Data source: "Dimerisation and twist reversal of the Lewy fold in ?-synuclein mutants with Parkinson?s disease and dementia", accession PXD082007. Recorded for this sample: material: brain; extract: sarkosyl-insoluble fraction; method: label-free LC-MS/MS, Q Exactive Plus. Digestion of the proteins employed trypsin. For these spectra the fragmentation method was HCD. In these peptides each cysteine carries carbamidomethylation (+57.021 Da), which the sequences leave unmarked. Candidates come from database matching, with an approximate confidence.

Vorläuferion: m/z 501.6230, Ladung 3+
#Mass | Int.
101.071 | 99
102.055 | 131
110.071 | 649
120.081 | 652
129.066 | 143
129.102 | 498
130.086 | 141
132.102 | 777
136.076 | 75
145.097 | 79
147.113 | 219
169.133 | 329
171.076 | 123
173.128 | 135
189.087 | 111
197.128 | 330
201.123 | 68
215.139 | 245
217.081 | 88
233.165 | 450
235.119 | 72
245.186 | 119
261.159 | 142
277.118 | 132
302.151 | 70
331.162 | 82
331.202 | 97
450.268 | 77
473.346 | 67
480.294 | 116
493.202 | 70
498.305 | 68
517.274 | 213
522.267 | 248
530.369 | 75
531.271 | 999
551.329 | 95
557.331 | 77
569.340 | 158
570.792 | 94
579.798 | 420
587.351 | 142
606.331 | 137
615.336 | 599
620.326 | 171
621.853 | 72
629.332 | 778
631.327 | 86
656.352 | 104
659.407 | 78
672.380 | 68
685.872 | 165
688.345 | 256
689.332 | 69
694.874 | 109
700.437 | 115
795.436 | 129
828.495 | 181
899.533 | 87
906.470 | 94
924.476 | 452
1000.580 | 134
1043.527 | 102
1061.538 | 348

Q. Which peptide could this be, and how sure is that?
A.
#1 LFEITAGALGKAPSK (near certain, 99%)

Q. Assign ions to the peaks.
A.
- imm(E), 102.055
- imm(F), 120.081
- y(1)-H2O, 129.102
- y(1)-NH3, 130.086
- y(1), 147.113
- a(2), 233.165
- b(2), 261.159
- y(3), 331.202
- y(10)++, 450.268
- y(12)++, 557.331
- y(6)-H2O, 569.340
- y(6), 587.351
- y(13)++, 621.853
- y(7), 700.437
- y(9), 828.495
- y(10), 899.533
- y(11), 1000.580

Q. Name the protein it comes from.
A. Charged multivesicular body protein 3 (CHMP3, Q9Y3E7), residues 169 to 183.